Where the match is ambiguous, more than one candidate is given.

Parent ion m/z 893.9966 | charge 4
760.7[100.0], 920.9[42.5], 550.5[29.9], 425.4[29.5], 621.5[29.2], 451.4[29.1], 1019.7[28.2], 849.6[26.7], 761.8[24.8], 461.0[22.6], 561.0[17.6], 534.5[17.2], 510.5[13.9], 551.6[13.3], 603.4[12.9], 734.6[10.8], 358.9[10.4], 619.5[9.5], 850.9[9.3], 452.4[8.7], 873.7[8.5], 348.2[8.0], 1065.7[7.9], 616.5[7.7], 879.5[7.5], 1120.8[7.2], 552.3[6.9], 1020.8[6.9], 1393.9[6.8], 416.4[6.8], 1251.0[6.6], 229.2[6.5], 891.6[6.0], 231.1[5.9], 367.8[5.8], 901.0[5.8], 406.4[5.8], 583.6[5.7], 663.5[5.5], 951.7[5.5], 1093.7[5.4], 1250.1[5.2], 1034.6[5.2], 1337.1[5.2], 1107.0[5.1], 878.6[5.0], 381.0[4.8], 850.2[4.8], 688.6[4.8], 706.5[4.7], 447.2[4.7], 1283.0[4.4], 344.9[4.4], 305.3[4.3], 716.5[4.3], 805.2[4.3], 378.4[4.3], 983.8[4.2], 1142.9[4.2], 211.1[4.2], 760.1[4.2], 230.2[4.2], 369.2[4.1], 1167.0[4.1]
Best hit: [+304.2071]-TGASIDAVTESGLTPLHVASFM[+15.9949]GHLPIVK[+304.2071], very strong
Modifications: a TMTpro tag on the N-terminus, oxidation on M22 and a TMTpro tag on K29; Formula: C148[13C]14H264N36[15N]4O47S; Monoisotopic mass: 3571.9569 Da; Error: +0.1 ppm; Share of listed intensity explained: 66%; Backbone bonds with an ion: 16 of 28; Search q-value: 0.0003; From protein: Ankyrin-1 (Ank1, Q02357); Organism: Mus musculus; Observed mass: 3571.957 Da
Assignments:
451.4	y1
550.5	y2
663.5	y3
760.7	y4
381.0	y4++
873.7	y5
878.6	y13++
983.8	y15++
406.4	b1
534.5	b3
621.5	b4
734.6	b5
849.6	b6
425.4	b6++
461.0	b7++
1019.7	b8
510.5	b8++
1120.8	b9
561.0	b9++
1393.9	b12
603.4	b4-H2O
378.4	a1
706.5	a5
452.4	y1 isotope
551.6	y2 isotope
761.8	y4 isotope
1020.8	b8 isotope

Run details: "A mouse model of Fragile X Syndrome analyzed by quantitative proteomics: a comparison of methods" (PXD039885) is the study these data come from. Source organism: Mus musculus. Experimental condition: material: cerebellum; tmt mix: wild type and Fmr1 knockout. Digest: trypsin. Instrument: Orbitrap Eclipse; fragmentation: HCD. Fragment tolerance: 0.5 m/z.